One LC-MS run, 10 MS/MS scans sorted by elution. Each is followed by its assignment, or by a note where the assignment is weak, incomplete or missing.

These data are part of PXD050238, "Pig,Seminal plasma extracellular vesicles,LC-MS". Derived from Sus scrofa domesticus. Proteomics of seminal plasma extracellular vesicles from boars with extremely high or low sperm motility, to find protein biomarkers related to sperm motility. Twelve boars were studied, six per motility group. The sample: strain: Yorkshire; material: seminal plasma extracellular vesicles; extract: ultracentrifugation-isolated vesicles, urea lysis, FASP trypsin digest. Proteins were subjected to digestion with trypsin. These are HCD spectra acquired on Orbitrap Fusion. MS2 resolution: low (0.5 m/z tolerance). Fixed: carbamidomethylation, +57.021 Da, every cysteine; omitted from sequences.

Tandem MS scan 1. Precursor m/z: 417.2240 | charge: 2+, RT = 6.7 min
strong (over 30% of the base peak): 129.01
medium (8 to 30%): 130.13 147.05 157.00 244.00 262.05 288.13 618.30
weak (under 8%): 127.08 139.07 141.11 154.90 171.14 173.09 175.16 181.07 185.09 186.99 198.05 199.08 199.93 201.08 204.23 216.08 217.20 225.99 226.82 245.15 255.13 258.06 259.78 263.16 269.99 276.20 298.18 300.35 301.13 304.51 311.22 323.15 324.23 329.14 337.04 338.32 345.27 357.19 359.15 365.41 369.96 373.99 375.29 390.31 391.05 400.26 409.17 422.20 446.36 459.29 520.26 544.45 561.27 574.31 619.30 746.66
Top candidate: SKGDALDK - almost certain
Formula: C34H60N10O14 | Matched intensity: 57% | Residues whose order the peaks leave open: S1-K2
Assignments: 147.05 y1+ | 262.05 y2+ | 375.29 y3+ | 446.36 y4+ | 561.27 y5+ | 618.30 y6+ | 216.08 b2+ | 459.29 b5+ | 129.01 y1-H2O+ | 244.00 y2-H2O+ | 357.19 y3-H2O+ | 198.05 b2-H2O+ | 255.13 b3-H2O+ | 619.30 y6+ isotope

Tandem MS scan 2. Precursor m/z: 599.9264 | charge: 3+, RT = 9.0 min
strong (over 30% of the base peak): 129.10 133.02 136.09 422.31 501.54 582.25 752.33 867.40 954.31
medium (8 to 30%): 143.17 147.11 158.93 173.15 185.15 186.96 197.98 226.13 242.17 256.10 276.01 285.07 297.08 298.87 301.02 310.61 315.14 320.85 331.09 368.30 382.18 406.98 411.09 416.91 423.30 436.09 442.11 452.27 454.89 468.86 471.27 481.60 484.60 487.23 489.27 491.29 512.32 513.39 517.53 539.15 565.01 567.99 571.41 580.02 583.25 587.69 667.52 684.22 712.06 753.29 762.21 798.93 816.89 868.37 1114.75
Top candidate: LKQNAECSDGLCCDK - almost certain
Formula: C69H116N22O28S3 | Matched intensity: 35% | Residues whose order the peaks leave open: L1-K2, Q3-C7, G10-L11, C13-D14
Assignments: 147.11 y1+ | 422.31 y3+ | 582.25 y4+ | 752.33 y6+ | 867.40 y7+ | 954.31 y8+ | 242.17 b2+ | 129.10 y1-H2O+ | 423.30 y3+ isotope | 583.25 y4+ isotope | 753.29 y6+ isotope | 868.37 y7+ isotope

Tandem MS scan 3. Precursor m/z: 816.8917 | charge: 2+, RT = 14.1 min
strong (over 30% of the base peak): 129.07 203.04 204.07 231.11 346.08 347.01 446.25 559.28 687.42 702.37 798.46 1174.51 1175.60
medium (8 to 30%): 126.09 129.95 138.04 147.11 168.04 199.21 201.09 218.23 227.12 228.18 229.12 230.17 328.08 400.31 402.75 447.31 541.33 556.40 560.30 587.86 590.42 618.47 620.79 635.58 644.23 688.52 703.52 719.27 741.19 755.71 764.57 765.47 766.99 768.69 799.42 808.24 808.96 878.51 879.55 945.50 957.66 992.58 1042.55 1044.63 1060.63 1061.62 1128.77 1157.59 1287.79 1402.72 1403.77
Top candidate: not identified

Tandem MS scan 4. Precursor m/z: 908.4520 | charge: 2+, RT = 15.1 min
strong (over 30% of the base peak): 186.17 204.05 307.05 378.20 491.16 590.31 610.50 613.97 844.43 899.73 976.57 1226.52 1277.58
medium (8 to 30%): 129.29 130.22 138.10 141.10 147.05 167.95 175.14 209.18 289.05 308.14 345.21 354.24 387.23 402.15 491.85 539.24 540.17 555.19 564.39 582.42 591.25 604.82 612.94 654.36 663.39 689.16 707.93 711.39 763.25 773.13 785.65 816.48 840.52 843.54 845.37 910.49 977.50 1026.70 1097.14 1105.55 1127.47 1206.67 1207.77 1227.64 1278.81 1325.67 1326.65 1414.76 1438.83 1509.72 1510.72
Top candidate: no reliable match

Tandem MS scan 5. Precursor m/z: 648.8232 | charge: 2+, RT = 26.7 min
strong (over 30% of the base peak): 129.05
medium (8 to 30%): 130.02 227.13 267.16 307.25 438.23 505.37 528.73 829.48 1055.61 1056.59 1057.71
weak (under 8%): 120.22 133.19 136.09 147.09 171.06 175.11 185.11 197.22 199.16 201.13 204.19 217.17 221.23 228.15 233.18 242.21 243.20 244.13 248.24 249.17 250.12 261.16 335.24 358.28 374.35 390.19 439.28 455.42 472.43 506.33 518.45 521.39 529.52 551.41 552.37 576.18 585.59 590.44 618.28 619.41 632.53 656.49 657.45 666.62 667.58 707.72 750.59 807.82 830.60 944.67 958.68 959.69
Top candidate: LKPEYDIMCK - almost certain
Formula: C57H93N13O17S2 | Matched intensity: 40% | Residues whose order the peaks leave open: L1-K2, P3-E4, Y5-D6, C9-K10
Assignments: 307.25 y2+ | 438.23 y3+ | 551.41 y4+ | 829.48 y6+ | 1055.61 y8+ | 528.73 y8++ | 242.21 b2+ | 129.05 y1-H2O+ | 136.09 imm. Y | 439.28 y3+ isotope | 830.60 y6+ isotope

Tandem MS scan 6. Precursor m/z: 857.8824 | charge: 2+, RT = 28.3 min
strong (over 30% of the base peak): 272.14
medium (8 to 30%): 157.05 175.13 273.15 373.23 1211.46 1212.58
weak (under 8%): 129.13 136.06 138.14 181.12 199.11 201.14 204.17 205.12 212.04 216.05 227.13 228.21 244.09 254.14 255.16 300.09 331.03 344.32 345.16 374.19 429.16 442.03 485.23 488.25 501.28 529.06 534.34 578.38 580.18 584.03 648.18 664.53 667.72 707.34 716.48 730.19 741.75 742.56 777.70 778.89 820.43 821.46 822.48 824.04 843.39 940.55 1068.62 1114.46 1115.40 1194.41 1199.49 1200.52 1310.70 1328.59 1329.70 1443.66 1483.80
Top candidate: TMPGGNDHEIFEDPR - about even
Assignments: 175.13 y1+ | 272.14 y2+ | 1199.49 b11+ | 1443.66 b13+ | 157.05 y1-H2O+ | 254.14 y2-H2O+ | 255.16 y2-NH3+ | 205.12 a2+

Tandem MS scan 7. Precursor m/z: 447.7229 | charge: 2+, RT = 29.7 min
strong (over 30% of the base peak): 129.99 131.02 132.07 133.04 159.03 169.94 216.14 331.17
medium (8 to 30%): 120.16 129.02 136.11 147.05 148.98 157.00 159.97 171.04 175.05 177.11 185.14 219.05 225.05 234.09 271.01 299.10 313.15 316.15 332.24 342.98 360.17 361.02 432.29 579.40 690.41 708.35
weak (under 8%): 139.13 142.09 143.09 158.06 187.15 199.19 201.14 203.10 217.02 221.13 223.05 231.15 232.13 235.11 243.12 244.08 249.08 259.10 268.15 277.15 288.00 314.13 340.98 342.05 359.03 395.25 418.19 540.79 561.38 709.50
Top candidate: WEFTPSK - highly likely
Formula: C43H59N9O12 | Matched intensity: 26% | Residues whose order the peaks leave open: none
Assignments: 147.05 y1+ | 234.09 y2+ | 331.17 y3+ | 432.29 y4+ | 579.40 y5+ | 708.35 y6+ | 316.15 b2+ | 129.02 y1-H2O+ | 313.15 y3-H2O+ | 561.38 y5-H2O+ | 120.16 imm. F | 709.50 y6+ isotope

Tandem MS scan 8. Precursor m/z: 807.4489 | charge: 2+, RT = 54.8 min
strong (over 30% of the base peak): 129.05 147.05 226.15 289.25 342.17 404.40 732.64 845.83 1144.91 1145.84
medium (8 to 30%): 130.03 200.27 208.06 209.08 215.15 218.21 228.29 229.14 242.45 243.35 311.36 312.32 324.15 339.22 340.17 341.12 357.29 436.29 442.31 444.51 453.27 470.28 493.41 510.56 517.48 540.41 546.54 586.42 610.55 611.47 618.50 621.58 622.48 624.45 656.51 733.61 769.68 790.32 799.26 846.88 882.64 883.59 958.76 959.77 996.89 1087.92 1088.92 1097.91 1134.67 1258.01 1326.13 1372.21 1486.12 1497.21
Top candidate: unknown

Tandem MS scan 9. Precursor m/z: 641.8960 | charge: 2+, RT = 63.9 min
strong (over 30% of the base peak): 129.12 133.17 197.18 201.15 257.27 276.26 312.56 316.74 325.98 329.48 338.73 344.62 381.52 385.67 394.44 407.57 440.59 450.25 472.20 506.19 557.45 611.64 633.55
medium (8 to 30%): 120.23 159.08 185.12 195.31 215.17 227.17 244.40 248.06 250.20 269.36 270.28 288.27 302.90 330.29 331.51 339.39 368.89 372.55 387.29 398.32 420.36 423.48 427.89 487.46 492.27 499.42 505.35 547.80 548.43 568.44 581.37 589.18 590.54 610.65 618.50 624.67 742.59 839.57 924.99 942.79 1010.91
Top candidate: unknown

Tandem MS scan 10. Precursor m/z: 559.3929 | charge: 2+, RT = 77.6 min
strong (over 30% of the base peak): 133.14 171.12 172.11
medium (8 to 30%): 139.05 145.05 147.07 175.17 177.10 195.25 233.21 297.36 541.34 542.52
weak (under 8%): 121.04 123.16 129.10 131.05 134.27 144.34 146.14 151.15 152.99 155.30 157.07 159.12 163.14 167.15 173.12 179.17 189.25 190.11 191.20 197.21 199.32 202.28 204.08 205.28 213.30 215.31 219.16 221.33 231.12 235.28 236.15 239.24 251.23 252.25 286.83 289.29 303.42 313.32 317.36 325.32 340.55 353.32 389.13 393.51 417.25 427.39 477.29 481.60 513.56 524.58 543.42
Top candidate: no peptide assigned